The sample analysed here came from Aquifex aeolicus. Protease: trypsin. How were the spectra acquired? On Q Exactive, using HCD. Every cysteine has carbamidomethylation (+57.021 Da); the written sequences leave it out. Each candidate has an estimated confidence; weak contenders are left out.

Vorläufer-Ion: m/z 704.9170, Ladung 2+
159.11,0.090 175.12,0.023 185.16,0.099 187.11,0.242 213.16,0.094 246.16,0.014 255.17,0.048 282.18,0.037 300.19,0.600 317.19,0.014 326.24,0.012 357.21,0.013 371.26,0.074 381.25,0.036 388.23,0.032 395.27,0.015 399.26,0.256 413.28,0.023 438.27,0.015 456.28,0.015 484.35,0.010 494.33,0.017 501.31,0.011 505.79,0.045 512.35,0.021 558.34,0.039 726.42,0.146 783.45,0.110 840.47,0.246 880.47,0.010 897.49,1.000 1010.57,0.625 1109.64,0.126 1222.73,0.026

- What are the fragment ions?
  a2 159.11
y1 175.12
internal VL-28 185.16
b2 187.11
internal VL 213.16
y2 246.16
b3-18 282.18
b3 300.19
y3 317.19
internal LVI 326.24
a4 371.26
b4-18 381.25
y4 388.23
b4 399.26
a5 484.35
b5-18 494.33
y5 501.31
y12^2 505.79
b5 512.35
y6 558.34
y8 726.42
y9 783.45
y10 840.47
y11-17 880.47
y11 897.49
y12 1010.57
y13 1109.64
y14 1222.73

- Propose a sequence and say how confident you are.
  SVLVIGGGPAGLAAAR
Confidence: 99%
Lower-ranked matches: -

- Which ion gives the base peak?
  The peak at m/z 897.49 comes from y11, that is, the last 11 residues (GGGPAGLAAAR), charge 1+.

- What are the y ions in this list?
  y1, y2, y3, y4, y5, y6, y8, y9, y10, y11, y12, y13 and y14.